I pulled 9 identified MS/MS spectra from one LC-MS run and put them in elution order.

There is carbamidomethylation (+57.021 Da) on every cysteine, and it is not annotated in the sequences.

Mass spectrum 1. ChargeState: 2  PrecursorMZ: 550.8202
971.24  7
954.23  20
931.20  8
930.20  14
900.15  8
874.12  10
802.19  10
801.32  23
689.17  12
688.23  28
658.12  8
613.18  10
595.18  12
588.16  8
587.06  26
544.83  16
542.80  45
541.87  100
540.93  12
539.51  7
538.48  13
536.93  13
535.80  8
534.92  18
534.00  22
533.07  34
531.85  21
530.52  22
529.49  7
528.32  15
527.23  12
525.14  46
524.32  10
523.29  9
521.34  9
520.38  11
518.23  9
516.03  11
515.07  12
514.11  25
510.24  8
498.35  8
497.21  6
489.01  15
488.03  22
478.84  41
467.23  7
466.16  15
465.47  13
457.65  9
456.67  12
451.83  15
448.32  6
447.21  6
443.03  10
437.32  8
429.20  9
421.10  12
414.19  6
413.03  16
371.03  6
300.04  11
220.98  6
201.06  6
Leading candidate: AVELTVNQVK (confidence 99%)
Annotated peaks: 300.04 b3 | 413.03 b4 | 414.19 b4 M+1 | 488.03 y4 | 514.11 b5 | 541.87 p-H2O^2 | 587.06 y5 | 588.16 y5 M+1 | 595.18 b6-H2O | 613.18 b6 | 688.23 y6 | 689.17 y6 M+1 | 801.32 y7 | 802.19 y7 M+1 | 930.20 y8 | 931.20 y8 M+1 | 954.23 b9

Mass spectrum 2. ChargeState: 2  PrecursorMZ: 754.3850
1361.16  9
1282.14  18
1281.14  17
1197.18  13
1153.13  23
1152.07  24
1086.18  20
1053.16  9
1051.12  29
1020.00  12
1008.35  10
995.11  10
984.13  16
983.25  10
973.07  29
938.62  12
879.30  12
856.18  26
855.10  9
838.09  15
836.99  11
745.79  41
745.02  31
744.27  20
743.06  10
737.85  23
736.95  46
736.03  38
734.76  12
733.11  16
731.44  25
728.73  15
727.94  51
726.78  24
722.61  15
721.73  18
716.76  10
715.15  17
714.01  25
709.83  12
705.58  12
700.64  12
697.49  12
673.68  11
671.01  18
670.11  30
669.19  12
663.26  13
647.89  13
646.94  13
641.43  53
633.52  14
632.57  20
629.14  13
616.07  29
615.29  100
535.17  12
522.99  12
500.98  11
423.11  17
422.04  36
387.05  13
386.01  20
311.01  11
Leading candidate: LIETGDSEQIFQK (confidence 99%)
Annotated peaks: 422.04 y3 | 535.17 y4 | 629.14 b6 | 641.43 y11^2 | 663.26 y5 | 697.49 y12^2 | 745.02 p-H2O^2 | 879.30 y7 | 973.07 b9 | 1051.12 y9 | 1086.18 b10 | 1152.07 y10 | 1281.14 y11

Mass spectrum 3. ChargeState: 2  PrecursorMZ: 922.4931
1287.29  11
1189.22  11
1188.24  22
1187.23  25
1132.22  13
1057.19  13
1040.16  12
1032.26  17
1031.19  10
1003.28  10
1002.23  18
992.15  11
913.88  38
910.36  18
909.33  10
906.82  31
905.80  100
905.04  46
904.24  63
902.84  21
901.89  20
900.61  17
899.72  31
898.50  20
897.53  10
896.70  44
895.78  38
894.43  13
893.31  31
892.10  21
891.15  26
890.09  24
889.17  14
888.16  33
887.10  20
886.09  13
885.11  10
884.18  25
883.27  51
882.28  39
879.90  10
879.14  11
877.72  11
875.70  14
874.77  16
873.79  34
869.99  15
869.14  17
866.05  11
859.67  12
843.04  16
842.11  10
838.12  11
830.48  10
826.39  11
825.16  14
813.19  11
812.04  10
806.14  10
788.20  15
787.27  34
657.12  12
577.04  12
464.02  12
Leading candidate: GISTQAVNANTPILDTTK (confidence 90%)
Annotated peaks: 464.02 y4 | 577.04 y5 | 657.12 b7 | 787.27 y7 | 788.20 y7 M+1 | 825.16 b9-NH3 | 842.11 b9 | 888.16 y8 | 889.17 y8 M+1 | 1002.23 y9 | 1003.28 y9 M+1 | 1040.16 b11-NH3 | 1057.19 b11 | 1187.23 y11 | 1188.24 y11 M+1

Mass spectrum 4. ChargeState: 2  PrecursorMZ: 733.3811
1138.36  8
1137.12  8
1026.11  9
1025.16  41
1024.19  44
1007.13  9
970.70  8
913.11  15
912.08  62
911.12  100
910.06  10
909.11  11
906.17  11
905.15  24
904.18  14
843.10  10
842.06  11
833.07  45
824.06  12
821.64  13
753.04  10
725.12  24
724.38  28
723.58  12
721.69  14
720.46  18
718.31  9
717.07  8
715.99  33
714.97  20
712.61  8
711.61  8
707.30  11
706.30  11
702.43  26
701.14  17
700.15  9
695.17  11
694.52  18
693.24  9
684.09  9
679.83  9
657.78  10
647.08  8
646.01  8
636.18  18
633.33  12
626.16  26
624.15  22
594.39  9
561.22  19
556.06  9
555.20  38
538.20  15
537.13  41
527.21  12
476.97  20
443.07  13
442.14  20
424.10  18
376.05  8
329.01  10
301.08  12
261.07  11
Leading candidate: GTGLILGTEFTDNK (confidence 98%)
Annotated peaks: 261.07 y2 | 301.08 a4 | 329.01 b4 | 376.05 y3 | 424.10 b5-H2O | 442.14 b5 | 476.97 y4 | 527.21 a6 | 537.13 b6-H2O | 538.20 b6-H2O M+1 | 555.20 b6 | 556.06 b6 M+1 | 624.15 y5 | 646.01 y12-NH3^2 | 695.17 b8-H2O | 724.38 p-H2O^2 | 753.04 y6 | 911.12 y8 | 912.08 y8 M+1 | 1024.19 y9

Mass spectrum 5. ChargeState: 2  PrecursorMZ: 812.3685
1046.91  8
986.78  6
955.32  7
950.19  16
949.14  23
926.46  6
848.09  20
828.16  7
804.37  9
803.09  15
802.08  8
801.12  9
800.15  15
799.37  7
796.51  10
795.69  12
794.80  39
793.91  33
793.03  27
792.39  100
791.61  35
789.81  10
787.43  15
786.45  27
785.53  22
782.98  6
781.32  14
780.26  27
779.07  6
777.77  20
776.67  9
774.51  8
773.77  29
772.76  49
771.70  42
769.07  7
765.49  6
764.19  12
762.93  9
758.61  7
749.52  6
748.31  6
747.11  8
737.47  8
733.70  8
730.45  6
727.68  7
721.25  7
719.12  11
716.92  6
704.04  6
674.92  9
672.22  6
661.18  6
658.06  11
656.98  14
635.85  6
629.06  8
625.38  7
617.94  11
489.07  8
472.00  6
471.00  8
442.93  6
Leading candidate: EPDFWTETENSIR (confidence 90%)
Annotated peaks: 471.00 b4-H2O or y4-H2O | 617.94 y5 | 656.98 b5-H2O | 674.92 b5 | 719.12 y6 | 803.09 p-H2O^2 | 848.09 y7 | 949.14 y8 | 950.19 y8 M+1

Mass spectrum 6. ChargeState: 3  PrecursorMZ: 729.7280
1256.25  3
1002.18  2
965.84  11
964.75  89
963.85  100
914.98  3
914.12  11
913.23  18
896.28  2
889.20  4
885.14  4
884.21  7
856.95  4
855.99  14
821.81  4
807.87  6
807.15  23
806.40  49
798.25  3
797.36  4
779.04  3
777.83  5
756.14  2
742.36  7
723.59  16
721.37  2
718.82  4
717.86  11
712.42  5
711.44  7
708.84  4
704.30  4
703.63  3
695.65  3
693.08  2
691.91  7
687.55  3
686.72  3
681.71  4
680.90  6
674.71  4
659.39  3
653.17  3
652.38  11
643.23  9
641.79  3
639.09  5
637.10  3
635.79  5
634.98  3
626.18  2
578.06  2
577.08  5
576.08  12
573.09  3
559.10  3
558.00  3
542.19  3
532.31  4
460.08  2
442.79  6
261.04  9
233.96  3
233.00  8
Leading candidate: FITDVGATINRDPEIGDLLK (confidence 99%)
Annotated peaks: 233.00 a2 | 261.04 b2 | 576.08 b5 | 577.08 b5 M+1 | 643.23 b12-H2O^2 or y18^3 | 652.38 b12^2 | 704.30 b7 | 723.59 p-H2O^3 | 742.36 y13^2 | 777.83 y14^2 | 806.40 y15^2 | 821.81 b15^2 | 855.99 y16^2 | 884.21 y8 | 885.14 y8 M+1 | 913.23 y17^2 | 963.85 y18^2

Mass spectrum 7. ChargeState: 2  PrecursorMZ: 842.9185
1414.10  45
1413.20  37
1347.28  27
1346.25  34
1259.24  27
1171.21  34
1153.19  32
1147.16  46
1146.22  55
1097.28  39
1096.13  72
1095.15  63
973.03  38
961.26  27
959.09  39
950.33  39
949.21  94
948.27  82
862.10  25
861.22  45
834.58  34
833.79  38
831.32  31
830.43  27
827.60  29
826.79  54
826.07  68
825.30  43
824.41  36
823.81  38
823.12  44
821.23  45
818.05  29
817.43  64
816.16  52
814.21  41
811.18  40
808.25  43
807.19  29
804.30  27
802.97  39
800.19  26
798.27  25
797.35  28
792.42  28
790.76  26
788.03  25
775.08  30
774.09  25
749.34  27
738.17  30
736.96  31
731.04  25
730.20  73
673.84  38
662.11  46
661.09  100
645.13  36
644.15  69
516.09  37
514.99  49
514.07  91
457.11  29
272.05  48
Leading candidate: TSSSGGLFSSLFGGQPR (confidence 99%)
Annotated peaks: 272.05 y2 | 457.11 y4 | 514.07 y5 | 661.09 y6 | 662.11 y6 M+1 | 736.96 b8 | 774.09 y7 | 792.42 y16^2 | 833.79 p-H2O^2 | 861.22 y8 | 862.10 y8 M+1 | 948.27 y9 | 1095.15 y10 | 1171.21 b12

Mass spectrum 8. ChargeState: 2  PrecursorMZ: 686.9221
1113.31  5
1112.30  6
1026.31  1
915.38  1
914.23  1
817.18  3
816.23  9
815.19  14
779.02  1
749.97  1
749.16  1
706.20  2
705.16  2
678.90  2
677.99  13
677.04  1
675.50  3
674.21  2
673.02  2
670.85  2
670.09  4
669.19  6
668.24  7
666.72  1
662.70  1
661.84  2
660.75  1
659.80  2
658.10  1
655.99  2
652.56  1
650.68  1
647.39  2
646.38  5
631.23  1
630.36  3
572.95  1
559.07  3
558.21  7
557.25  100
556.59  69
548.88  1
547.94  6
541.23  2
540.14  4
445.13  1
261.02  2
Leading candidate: IFPTVFPALLVR (confidence 90%)
Annotated peaks: 540.14 b5-H2O | 557.25 y10^2 | 630.36 y11^2 | 668.24 y6 | 677.99 p-H2O^2 | 705.16 b6 | 815.19 y7 | 816.23 y7 M+1 | 1112.30 y10 | 1113.31 y10 M+1

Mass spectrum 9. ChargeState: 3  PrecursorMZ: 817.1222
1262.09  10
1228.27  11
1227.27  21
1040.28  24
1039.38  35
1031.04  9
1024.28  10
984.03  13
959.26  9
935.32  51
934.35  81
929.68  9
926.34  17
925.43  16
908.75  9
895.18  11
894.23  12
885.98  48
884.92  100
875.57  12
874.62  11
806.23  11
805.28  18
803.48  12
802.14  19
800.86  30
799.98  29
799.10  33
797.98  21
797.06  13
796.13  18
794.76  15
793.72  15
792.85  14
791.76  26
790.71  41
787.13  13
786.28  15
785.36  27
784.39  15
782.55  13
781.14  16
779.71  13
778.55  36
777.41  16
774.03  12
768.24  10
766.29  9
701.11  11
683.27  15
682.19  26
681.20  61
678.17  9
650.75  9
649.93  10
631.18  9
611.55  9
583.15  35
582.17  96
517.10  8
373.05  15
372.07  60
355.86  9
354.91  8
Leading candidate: TSTQVALNWLIAQENVVPIPGAK (confidence 90%)
Annotated peaks: 372.07 y4 | 373.05 y4 M+1 | 517.10 b5 | 582.17 y6 | 583.15 y6 M+1 | 611.55 y12^2 | 649.93 b12^2 | 681.20 y7 | 682.19 y7 M+1 | 701.11 b7 | 778.55 b14^2 | 884.92 b16^2 | 894.23 y9 | 925.43 b17-H2O^2 | 934.35 b17^2 | 1039.38 b19^2

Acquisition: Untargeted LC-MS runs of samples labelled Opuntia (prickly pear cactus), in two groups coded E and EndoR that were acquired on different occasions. Digested with trypsin. Method used for fragmentation: CID. Fragment m/z values are accurate only to about 0.5.